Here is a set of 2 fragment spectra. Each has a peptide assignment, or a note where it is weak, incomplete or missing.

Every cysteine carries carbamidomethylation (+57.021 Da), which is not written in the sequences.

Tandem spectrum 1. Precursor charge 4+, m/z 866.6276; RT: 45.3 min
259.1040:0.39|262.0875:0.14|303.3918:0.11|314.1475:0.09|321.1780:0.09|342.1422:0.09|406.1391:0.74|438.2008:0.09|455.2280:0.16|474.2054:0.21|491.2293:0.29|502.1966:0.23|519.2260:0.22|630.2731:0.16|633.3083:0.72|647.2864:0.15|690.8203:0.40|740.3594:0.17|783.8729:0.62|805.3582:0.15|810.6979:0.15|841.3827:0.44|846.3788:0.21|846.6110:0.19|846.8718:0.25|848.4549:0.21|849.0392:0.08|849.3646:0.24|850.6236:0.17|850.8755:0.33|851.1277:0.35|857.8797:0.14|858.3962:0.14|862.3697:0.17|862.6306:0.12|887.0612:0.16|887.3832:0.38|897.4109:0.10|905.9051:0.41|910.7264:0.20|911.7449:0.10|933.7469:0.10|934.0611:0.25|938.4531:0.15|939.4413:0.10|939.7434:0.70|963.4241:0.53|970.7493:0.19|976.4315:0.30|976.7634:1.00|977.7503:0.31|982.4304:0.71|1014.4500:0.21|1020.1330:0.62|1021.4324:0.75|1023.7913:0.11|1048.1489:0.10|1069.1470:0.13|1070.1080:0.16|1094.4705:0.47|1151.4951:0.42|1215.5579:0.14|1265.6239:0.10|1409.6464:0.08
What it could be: {"SGNM(ox)IQSANDKNFDDEDSVDGNRPSSASSTSSK": "99%"}
Calculated mass: 3462.4713 Da; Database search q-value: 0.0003
Assignments: 259.1040 [b3+] | 262.0875 [internal-NM(ox)] | 321.1780 [y3+] | 342.1422 [b4-CH4SO+] | 406.1391 [b4+] | 455.2280 [b5-CH4SO+] | 491.2293 [a5+] | 502.1966 [b5-NH3+] | 519.2260 [b5+] | 630.2731 [b12-NH3++] | 633.3083 [y13++] | 647.2864 [b6+] | 690.8203 [y14++] | 740.3594 [y15++] | 783.8729 [y16++] | 805.3582 [b8+] | 810.6979 [y23+++] | 841.3827 [y9+] | 849.0392 [y24+++] | 850.6236 [parent-CH4SO++++] | 850.8755 [parent-CH4SO++++ isotope] | 851.1277 [parent-CH4SO++++ 2nd isotope] | 862.3697 [parent-NH3++++] | 887.0612 [y25+++] | 905.9051 [y18++] | 910.7264 [y26+++] | 938.4531 [y10+] | 939.7434 [y27+++] | 963.4241 [y19++] | 982.4304 [y28+++] | 1020.1330 [y29+++] | 1069.1470 [y30+++] | 1094.4705 [y21++] | 1151.4951 [y22++] | 1215.5579 [y23++] | 1265.6239 [y13+]

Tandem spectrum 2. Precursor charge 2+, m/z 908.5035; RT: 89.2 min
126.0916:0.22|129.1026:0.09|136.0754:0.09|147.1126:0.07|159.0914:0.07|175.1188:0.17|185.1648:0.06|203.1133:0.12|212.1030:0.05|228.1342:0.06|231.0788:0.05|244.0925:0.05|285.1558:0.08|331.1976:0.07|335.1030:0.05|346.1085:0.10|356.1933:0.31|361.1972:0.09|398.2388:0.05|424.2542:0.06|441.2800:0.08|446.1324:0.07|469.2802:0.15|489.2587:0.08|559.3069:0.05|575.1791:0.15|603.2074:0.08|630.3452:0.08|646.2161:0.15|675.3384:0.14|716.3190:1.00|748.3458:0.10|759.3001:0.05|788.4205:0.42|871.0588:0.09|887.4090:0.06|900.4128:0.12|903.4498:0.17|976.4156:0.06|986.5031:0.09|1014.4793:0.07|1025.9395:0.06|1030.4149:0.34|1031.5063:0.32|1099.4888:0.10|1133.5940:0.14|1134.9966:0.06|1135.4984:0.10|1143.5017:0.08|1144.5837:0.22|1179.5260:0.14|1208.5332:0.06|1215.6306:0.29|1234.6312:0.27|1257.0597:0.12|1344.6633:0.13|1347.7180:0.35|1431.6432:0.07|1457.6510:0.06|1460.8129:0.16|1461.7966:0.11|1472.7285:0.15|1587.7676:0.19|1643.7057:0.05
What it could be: {"VLQGLEIELQSQLSMK": "50%", "anything else": "50%"}
Assignments: 129.1026 [y1-H2O+] | 147.1126 [y1+] | 185.1648 [a2+] | 398.2388 [b4+] | 675.3384 [y6-H2O+]

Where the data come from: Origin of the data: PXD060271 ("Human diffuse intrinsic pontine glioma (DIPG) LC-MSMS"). The sample was prepared from Homo sapiens. Digest: trypsin. Acquired on Q Exactive HF with HCD.